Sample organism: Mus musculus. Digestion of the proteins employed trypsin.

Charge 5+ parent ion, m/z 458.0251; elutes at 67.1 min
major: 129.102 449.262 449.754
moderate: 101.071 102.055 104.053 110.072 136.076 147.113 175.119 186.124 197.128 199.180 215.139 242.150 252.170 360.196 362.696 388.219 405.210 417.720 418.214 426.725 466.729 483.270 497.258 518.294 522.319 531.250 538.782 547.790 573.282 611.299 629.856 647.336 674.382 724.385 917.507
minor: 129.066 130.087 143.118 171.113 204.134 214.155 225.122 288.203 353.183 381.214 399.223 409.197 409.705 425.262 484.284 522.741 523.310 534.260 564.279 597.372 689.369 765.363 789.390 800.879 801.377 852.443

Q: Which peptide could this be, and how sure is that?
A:
1. KKM[Oxidation]EGDLNEMEIQLNHANR, secure, 99%

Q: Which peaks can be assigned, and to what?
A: immonium Q 101.071, immonium E 102.055, immonium M 104.053, immonium H 110.072, b_2^2+ 129.102, y_1 175.119, y_3 360.196, y_6^2+ 362.696, b_7^2+ 409.705, y_7-NH3^2+ 418.214, y_7^2+ 426.725, b_8^2+ 466.729, y_8^2+ 483.270, y_4 497.258, b_9-NH3^2+ 522.741, b_9^2+ 531.250, y_9-H2O^2+ 538.782, y_9^2+ 547.790, y_5 611.299, y_6 724.385, b_7-NH3 801.377, y_7 852.443